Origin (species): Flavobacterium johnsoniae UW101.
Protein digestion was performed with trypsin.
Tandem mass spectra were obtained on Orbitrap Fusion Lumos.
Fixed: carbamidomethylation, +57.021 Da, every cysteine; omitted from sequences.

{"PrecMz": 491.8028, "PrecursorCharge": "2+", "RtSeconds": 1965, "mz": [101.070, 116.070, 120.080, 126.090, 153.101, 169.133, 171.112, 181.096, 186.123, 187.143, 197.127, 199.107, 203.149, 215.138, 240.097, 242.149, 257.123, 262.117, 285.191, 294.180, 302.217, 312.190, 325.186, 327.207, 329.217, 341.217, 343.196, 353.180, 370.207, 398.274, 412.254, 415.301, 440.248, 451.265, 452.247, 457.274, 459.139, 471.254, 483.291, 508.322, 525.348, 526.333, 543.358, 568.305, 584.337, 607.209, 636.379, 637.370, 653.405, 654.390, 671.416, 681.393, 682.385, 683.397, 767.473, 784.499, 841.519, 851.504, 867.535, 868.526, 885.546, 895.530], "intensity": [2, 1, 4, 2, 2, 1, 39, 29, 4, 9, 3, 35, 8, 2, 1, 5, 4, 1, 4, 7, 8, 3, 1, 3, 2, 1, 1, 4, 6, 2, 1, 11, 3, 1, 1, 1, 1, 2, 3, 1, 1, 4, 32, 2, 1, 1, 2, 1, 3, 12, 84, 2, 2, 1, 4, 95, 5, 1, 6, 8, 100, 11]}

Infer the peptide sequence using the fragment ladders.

From precursor m/z 491.8028 and charge 2+, the neutral mass comes to 981.591 Da.

Start at 19.018 (water plus a proton) and follow the y series from the C-terminus:
y? 203.149: +184.131 = a gap that could be A + L/I
y? 302.217: +99.068 = V
y? 415.301: +113.084 = L/I
y? 543.358: +128.057 = Q
y? 671.416: +128.058 = Q
y? 784.499: +113.083 = L/I
y? 885.546: +101.047 = T
Delta mass, final y ion to intact peptide (MH+): 97.05 = P

b fragments, read from the N-terminus, starting with one proton (1.007):
b2 199.107: +198.100 = a gap that could be P + T
b3 312.190: +113.083 = L/I
b4 440.248: +128.058 = Q
b5 568.305: +128.057 = Q
b6 681.393: +113.088 = L/I
What is left from the last b ion to MH+ less water: 283.19 = a gap (residues unknown)

Sequence with mass gaps: PTLQQLV[184.131 Da]. Each L may be isoleucine.

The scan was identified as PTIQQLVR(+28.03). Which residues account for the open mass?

R(+28.03) weighs 184.132, for the gap of 184.131.
The whole peptide comes to 981.597 Da, against 981.591 measured.

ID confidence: 0.90
Ions assigned: 885.546: y7, 784.499: y6, 671.416: y5, 171.112: a2, 199.107: b2, 543.358: y4, 181.096: b2-H2O, 654.390: y5-NH3, 415.301: y3, 187.143: internal TI-CO, 302.217: y2, 203.149: y1, 868.526: y7-NH3, 294.180: b3-H2O, 867.535: y7-H2O, 370.207: internal IQQ, 242.149: internal IQ, 767.473: y6-NH3, 526.333: y4-NH3, 186.123: y1-NH3, 257.123: internal QQ, 285.191: y2-NH3, 197.127: internal TI-H2O, 312.190: b3, 483.291: precursor-NH3^2, 440.248: b4, 398.274: y3-NH3, 215.138: internal TI, 568.305: b5, 471.254: internal TIQQ, 101.070: imm(Q), 681.393: b6, 525.348: y4-H2O, 325.186: internal TIQ-H2O, 412.254: a4, 343.196: internal TIQ, 341.217: internal QLV